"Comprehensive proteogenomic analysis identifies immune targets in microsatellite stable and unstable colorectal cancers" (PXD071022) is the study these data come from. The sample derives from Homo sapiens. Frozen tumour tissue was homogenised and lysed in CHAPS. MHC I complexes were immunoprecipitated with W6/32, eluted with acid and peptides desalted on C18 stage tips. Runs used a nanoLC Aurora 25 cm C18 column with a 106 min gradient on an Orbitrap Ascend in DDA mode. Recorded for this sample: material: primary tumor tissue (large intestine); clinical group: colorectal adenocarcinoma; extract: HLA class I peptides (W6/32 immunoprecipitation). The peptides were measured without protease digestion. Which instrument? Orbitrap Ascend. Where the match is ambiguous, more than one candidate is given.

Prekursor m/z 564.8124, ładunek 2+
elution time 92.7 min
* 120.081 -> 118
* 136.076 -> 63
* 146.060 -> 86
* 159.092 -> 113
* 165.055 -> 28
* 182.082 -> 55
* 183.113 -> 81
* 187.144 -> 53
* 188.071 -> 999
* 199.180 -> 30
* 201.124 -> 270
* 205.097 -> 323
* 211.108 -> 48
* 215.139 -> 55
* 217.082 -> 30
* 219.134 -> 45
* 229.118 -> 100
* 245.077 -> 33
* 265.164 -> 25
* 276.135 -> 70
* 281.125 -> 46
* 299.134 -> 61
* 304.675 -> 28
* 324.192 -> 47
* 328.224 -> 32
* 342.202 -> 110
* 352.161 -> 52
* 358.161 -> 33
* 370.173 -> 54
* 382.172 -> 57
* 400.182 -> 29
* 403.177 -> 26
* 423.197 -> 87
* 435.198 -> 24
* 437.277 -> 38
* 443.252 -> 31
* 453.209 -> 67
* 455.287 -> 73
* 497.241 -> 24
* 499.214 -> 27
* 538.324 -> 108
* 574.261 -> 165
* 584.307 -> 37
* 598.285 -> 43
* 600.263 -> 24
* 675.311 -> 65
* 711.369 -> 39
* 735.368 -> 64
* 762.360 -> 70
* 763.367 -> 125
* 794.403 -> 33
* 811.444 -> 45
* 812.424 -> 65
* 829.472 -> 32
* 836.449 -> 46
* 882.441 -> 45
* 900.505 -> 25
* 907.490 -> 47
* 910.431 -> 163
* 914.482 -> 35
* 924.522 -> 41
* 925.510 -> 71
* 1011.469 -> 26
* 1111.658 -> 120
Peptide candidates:
  DLAQRVQLW - secure, 99%
Modifications: none; Calculated mass: 1127.6087 Da; Mass error: +1.3 ppm; Share of listed intensity explained: 22%; Bond coverage: 5 of 8; Source protein: BLOC-3 complex member HPS1 (HPS1, Q92902); Position in protein: 138-146; Species: Homo sapiens; Neutral mass: 1127.610 Da
Peak labels: 159.092 (W immonium), 201.124 (a2), 205.097 (y1), 211.108 (b2-H2O), 229.118 (b2), 584.307 (b5), 794.403 (b7-NH3), 811.444 (b7), 829.472 (y6), 900.505 (y7), 907.490 (b8-NH3), 924.522 (b8)
Further peaks fit a co-eluting peptide: EVIITPNSAW/2 at m/z 565.30, with 276.135 (y2), 342.202 (b3), 455.287 (b4), 574.261 (y5), 675.311 (y6)